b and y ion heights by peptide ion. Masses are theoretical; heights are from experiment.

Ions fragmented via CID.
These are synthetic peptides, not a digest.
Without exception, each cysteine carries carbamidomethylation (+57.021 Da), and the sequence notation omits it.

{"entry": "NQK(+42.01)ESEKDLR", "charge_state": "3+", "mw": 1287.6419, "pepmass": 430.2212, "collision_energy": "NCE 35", "peakList": [[243.11,100,"b2"],[266.17,20,"y4 2+"],[288.20,90,"y2"],[374.20,80,"y6 2+"],[403.23,40,"y3"],[413.21,280,"b3"],[438.72,120,"y7 2+"],[501.23,70,"b8 2+"],[523.78,999,"y8 2+"],[542.26,30,"b4"],[587.81,90,"y9 2+"]]}

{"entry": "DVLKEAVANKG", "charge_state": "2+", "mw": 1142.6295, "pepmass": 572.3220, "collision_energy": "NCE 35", "peakList": [[204.13,156,"y2"],[215.10,375,"b2"],[280.16,78,"y6 2+"],[318.18,187,"y3"],[328.19,156,"b3"],[378.22,31,"b7 2+"],[389.21,421,"y4"],[408.73,281,"y8 2+"],[413.74,125,"b8 2+"],[456.28,281,"b4"],[465.27,999,"y9 2+"],[470.76,281,"b9 2+"],[488.28,390,"y5"],[514.81,640,"y10 2+"],[534.81,140,"b10 2+"],[559.32,952,"y6"],[585.32,500,"b5"],[656.36,359,"b6"],[688.36,999,"y7"],[755.43,765,"b7"],[816.46,671,"y8"],[826.47,500,"b8"],[929.54,359,"y9"],[940.51,671,"b9"]]}

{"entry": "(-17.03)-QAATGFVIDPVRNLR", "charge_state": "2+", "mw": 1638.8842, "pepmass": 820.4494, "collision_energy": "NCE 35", "peakList": [[355.16,22,"b4"],[402.25,65,"y3"],[412.18,130,"b5"],[435.25,22,"y7 2+"],[558.35,22,"y4"],[559.25,304,"b6"],[643.37,22,"y11 2+"],[658.32,217,"b7"],[729.41,22,"y13 2+"],[754.47,999,"y6"],[771.40,43,"b8"],[869.50,43,"y7"],[1238.65,22,"b12"],[1352.70,22,"b13"],[1465.78,65,"b14"]]}

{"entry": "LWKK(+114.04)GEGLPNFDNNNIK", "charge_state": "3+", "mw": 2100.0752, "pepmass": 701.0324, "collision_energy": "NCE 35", "peakList": [[300.17,70,"b2"],[359.18,20,"y6 2+"],[374.24,10,"y3"],[428.27,30,"b3"],[457.25,30,"b7 2+"],[488.28,20,"y4"],[489.74,10,"y8 2+"],[513.79,260,"b8 2+"],[538.26,999,"y9 2+"],[562.32,50,"b9 2+"],[594.80,30,"y10 2+"],[602.33,90,"y5"],[619.34,70,"b10 2+"],[623.31,20,"y11 2+"],[670.40,50,"b4"],[692.87,60,"b11 2+"],[716.35,10,"y13 2+"],[717.35,110,"y6"],[727.42,160,"b5"],[750.39,40,"b12 2+"],[837.42,70,"y14 2+"],[856.47,50,"b6"],[864.42,180,"y7"],[901.46,100,"y15 2+"],[913.49,80,"b7"],[921.45,20,"b15 2+"],[978.46,170,"y8"],[994.50,20,"y16 2+"],[1026.57,509,"b8"],[1075.52,370,"y9"]]}

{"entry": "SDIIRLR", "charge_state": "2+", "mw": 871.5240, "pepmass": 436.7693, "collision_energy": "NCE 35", "peakList": [[175.12,80,"y1"],[203.07,20,"b2"],[279.20,20,"y4 2+"],[288.20,40,"y2"],[316.15,30,"b3"],[335.74,999,"y5 2+"],[393.25,20,"y6 2+"],[444.30,10,"y3"],[557.39,20,"y4"],[585.34,40,"b5"],[670.47,20,"y5"],[698.42,40,"b6"]]}

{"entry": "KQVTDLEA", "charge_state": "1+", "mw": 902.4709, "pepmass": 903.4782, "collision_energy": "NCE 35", "peakList": [[356.23,60,"b3"],[457.28,60,"b4"],[572.30,330,"b5"],[647.32,50,"y6"],[685.39,629,"b6"],[775.38,80,"y7"],[814.43,999,"b7"]]}

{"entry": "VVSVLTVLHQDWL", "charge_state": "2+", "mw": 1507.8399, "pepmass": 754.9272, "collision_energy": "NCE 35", "peakList": [[318.18,60,"y2"],[385.24,10,"b4"],[498.33,40,"b5"],[538.83,10,"b10 2+"],[561.27,30,"y4"],[596.34,90,"b11 2+"],[599.38,20,"b6"],[689.38,999,"b12 2+"],[698.44,180,"b7"],[811.53,160,"b8"],[910.48,60,"y7"],[948.59,90,"b9"],[1011.53,90,"y8"],[1076.65,40,"b10"],[1124.61,40,"y9"],[1191.67,350,"b11"],[1310.71,30,"y11"],[1377.75,20,"b12"]]}

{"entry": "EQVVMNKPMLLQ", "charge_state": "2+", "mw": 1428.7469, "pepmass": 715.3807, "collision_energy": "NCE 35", "peakList": [[260.16,80,"y2"],[357.18,100,"b3"],[373.24,280,"y3"],[415.22,370,"b7 2+"],[422.24,20,"y7 2+"],[456.25,20,"b4"],[529.26,440,"b9 2+"],[585.80,290,"b10 2+"],[586.83,999,"y10 2+"],[587.29,100,"b5"],[601.34,150,"y5"],[642.35,769,"b11 2+"],[650.86,50,"y11 2+"],[701.33,120,"b6"],[829.42,529,"b7"],[926.48,60,"b8"],[1057.52,220,"b9"],[1170.60,160,"b10"],[1283.69,240,"b11"]]}

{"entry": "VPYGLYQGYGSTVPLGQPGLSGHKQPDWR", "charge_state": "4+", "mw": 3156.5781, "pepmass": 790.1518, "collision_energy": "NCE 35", "peakList": [[361.20,20,"y2"],[591.64,220,"y16 3+"],[624.67,20,"y17 3+"],[689.35,20,"y12 2+"],[693.36,20,"b6"],[781.89,40,"y14 2+"],[838.44,10,"y15 2+"],[878.44,10,"b8"],[886.96,999,"y16 2+"],[933.14,20,"b27 3+"],[936.50,30,"y17 2+"],[1041.50,10,"b9"],[1098.53,30,"b10"],[1286.61,10,"b12"],[1385.67,30,"b13"]]}